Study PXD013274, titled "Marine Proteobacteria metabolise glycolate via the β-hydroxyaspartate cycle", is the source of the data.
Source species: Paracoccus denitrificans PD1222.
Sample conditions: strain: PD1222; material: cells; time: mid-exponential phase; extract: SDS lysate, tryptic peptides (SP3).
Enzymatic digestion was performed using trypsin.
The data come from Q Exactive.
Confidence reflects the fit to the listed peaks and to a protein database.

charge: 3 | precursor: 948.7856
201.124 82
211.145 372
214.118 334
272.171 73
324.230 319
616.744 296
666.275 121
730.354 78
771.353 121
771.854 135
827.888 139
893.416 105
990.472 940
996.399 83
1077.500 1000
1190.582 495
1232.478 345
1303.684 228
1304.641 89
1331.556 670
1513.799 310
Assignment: FGMSEQDHYHVPLLISPYGFSTYR [very likely, 90%]
Chemical formula: C132H186N32O37S
Intensity explained: 91%
Cleavages seen: 8 of 23
From protein: 5-hydroxyisourate hydrolase (Pden_3915, A1B8Y7)
Position in protein: 91-114
Species: Paracoccus denitrificans
Measured neutral mass: 2843.335 Da
Ions assigned:
201.124 → internal IS
211.145 → internal PL
324.230 → internal PLL
616.744 → b10++
666.275 → b11++
730.354 → y6
771.353 → b13++
771.854 → b13++ 13C
827.888 → b14++
893.416 → y7
990.472 → y8
1077.500 → y9
1190.582 → y10
1232.478 → b10
1303.684 → y11
1331.556 → b11
1513.799 → y13